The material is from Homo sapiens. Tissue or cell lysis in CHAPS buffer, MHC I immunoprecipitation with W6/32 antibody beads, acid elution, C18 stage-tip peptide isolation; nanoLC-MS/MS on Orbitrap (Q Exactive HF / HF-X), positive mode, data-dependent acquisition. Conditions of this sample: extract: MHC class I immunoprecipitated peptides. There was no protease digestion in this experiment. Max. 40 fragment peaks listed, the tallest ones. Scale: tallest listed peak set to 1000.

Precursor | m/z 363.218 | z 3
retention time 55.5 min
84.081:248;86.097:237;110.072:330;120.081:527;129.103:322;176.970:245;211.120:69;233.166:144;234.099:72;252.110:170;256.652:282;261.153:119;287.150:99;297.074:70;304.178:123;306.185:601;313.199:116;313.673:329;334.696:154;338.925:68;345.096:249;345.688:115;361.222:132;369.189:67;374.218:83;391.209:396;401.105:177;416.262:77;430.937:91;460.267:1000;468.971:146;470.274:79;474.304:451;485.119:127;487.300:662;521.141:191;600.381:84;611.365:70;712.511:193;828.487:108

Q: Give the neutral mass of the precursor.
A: In daltons, 1086.632, from (m/z − 1.00728) × 3.

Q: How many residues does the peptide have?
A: 9 amino acid residues.

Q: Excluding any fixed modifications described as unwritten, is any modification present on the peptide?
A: The answer is no.

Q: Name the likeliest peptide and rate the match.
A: FRSPLARQL
Match confidence: 99%
Also possible: -

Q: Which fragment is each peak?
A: 416.26 = y3, 487.30 = y4, 600.38 = y5, 304.18 = b2, 391.21 = b3, 828.49 = b7, 470.27 = y4-NH3, 287.15 = b2-NH3, 86.10 = imm. L/I, 120.08 = imm. F

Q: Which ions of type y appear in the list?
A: y3, y4 and y5.

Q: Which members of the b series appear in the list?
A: b2, b3 and b7.

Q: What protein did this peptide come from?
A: NFU1 iron-sulfur cluster scaffold homolog, mitochondrial (NFU1, Q9UMS0), residues 95 to 103.